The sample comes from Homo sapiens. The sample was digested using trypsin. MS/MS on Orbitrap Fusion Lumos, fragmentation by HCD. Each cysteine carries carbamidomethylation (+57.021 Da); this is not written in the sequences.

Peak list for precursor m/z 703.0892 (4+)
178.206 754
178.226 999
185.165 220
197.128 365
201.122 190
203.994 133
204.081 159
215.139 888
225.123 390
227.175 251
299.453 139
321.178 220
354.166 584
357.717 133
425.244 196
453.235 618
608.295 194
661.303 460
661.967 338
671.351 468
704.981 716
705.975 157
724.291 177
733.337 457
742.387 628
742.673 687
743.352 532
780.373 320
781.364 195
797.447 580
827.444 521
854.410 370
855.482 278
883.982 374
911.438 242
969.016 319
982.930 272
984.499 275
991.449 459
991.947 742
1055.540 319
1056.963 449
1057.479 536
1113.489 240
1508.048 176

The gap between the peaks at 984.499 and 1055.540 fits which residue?
The gap is 71.041, which matches alanine (A), residue mass 71.037.

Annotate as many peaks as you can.
321.178 → y3 +SSK
671.351 → y6 +HNV
742.387 → y7 +A
855.482 → y8 +I
984.499 → y9 +E
1055.540 → y10 +A
608.295 → y11^2 +C
733.337 → y13^2 +SY
854.410 → y14^2 +K(+114.04)
911.438 → y15^2 +N
991.449 → y16^2 +C
661.303 → y16^3
1056.963 → y17^2 +M
704.981 → y17^3
1113.489 → y18^2 +L
742.673 → y18^3
780.373 → y19^3 +L
982.930 → y16-NH3^2
225.123 → b2-H2O
354.166 → b3-H2O
453.235 → b4-H2O
215.139 → a2
227.175 → int. LL
991.947 → y16^2 M+1

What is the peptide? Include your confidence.
  ELEVLLMCNK(+114.04)SYCAEIAHNVSSK, very high, 99%

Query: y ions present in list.
y3, y6, y7, y8, y9, y10, y11, y13, y14, y15, y16, y17, y18 and y19.